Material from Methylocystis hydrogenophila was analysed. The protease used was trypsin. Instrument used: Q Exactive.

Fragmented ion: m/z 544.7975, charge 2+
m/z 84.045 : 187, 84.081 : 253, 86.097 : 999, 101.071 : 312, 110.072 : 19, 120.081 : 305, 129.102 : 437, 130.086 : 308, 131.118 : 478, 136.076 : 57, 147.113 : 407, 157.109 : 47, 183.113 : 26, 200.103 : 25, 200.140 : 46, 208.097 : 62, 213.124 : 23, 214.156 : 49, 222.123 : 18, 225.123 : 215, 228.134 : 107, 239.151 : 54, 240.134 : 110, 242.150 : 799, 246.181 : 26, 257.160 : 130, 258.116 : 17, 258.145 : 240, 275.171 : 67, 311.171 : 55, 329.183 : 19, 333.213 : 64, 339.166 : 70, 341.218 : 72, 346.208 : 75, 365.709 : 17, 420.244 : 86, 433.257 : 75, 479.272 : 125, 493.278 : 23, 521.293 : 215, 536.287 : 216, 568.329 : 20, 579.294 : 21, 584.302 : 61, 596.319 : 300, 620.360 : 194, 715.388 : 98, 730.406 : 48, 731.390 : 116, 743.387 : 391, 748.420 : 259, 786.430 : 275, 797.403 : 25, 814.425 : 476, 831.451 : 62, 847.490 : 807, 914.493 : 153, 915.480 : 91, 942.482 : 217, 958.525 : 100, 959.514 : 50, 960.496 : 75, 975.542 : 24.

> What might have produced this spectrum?
RYLYFAQK [firm]

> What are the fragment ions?
y1: 147.113
y2: 275.171
y3: 346.208
y4: 493.278
b3: 433.257
b4: 596.319
b5: 743.387
b6: 814.425
b7: 942.482
y1-H2O: 129.102
y1-NH3: 130.086
y2-H2O: 257.160
y2-NH3: 258.145
y3-NH3: 329.183
b4-NH3: 579.294
b6-NH3: 797.403
a5: 715.388
a6: 786.430
a7: 914.493
parent-NH3 2+: 536.287
immonium Q-NH3: 84.045
immonium K-NH3: 84.081
immonium L/I: 86.097
immonium Q: 101.071
immonium F: 120.081
immonium Y: 136.076
Probable second peptide in the scan: LQVQVTSSVK (2+), giving b2 242.150, y2 246.181, y3 333.213, b3 341.218, y4 420.244, y5 521.293, y6 620.360, y7 748.420, y8 847.490, y9 975.542